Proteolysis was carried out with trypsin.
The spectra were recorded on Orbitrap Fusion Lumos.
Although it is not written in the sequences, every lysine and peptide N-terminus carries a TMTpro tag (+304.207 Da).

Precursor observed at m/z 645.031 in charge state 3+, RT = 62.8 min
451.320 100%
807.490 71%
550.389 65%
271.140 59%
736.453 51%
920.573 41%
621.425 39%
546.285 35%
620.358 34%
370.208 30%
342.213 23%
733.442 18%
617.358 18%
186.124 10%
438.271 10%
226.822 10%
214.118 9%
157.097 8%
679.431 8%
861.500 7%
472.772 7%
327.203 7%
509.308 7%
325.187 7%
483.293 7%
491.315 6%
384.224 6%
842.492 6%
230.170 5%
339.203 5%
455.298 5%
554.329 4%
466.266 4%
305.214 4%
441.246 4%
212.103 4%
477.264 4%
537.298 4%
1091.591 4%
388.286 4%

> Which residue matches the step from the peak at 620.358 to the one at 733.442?
The gap comes to 113.084. The residue that fits is leucine or isoleucine (L/I), residue mass 113.084.

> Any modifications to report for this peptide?
No, none.

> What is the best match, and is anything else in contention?
SVELQTEYEVK 99%

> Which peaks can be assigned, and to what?
y1	451.32
y2	550.39
b3	620.36
b4	733.44
y3	679.43
b5	861.50
b2	491.32
y4	842.49
intact tag	305.21
y5-18^2+	477.26
b7	1091.59

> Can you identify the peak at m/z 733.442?
mz=733.442; ion=b4; description=the first 4 residues (SVEL), charge 1+

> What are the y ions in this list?
y1, y2, y3 and y4.

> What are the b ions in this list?
b2, b3, b4, b5 and b7.